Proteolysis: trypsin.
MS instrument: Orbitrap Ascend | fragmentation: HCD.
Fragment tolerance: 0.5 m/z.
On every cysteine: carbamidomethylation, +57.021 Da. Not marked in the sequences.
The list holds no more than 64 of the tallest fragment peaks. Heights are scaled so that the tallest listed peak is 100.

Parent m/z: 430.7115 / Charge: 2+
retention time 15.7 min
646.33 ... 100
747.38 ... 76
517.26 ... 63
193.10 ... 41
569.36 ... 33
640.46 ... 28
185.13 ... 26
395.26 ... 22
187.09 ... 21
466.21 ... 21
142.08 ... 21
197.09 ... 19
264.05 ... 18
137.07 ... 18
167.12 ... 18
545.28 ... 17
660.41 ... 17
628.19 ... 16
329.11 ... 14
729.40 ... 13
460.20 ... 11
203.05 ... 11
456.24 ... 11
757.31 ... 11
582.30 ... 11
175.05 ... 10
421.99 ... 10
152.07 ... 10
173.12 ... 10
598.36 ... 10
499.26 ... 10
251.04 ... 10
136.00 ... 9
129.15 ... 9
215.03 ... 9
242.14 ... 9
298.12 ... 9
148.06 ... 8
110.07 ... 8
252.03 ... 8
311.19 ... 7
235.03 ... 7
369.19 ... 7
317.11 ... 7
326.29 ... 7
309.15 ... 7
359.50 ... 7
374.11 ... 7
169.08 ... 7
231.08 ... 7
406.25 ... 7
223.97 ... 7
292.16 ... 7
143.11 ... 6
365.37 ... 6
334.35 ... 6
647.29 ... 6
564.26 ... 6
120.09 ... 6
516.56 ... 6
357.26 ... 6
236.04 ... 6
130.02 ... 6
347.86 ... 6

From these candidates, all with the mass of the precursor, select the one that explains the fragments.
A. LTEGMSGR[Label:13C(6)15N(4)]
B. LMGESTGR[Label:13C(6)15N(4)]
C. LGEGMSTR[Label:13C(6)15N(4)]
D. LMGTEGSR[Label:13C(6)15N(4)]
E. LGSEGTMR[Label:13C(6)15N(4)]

Choose A, LTEGMSGR[Label:13C(6)15N(4)].

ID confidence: 99%
Peaks accounted for: 185.13 [y1], 242.14 [y2], 329.11 [y3], 460.20 [y4], 517.26 [y5], 646.33 [y6], 747.38 [y7], 215.03 [b2], 167.12 [y1-18], 311.19 [y3-18], 499.26 [y5-18], 197.09 [b2-18], 326.29 [b3-18], 187.09 [a2], 421.99 [parent-18^2+], 647.29 [y6 isotope]